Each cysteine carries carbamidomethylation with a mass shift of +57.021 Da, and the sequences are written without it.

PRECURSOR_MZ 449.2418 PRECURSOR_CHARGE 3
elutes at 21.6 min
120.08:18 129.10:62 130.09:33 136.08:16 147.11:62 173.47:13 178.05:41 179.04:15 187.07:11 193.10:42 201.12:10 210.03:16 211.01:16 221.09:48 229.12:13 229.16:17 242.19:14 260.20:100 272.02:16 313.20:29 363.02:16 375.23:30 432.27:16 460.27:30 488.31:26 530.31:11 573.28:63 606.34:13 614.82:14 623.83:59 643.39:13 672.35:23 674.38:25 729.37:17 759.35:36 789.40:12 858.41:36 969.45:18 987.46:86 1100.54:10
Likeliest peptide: VGRFPDGEIDLK
Chance of being right: 0.99
Molecular formula: C60H96N16O19 | Theoretical neutral mass: 1344.7038 Da | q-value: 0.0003 | Protein match: Ribose-phosphate pyrophosphokinase (PrsA, Q1Q7H2) | Protein positions: 41-52 | Species: Kuenenia stuttgartiensis | Neutral mass: 1344.704 Da | Termini: one end was not made by the enzyme | Residues whose order the peaks leave open: G2-R3
Matched peaks: 260.20: y2, 129.10: a2, 147.11: y1, 623.83: y11++, 858.41: b8, 130.09: y1-NH3, 375.23: y3, 460.27: b4, 313.20: b3, 488.31: y4, 674.38: y6, 672.35: b6, 120.08: Imm-F, 729.37: b7, 432.27: a4, 614.82: y11-H2O++, 242.19: y2-H2O, 229.12: int(ID), 789.40: y7, 187.07: int(GE), 201.12: int(ID-CO)

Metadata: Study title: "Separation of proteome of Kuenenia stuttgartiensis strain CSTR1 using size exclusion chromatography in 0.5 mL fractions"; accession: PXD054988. The biological material was derived from Candidatus Kuenenia stuttgartensis. Recorded for this sample: run type: fraction series; strain: CSTR1; material: cell extract; extract: size exclusion fraction F17 (0.5 mL); fraction: F17. Protein cleavage by trypsin. Data were collected with HCD fragmentation on Orbitrap Fusion.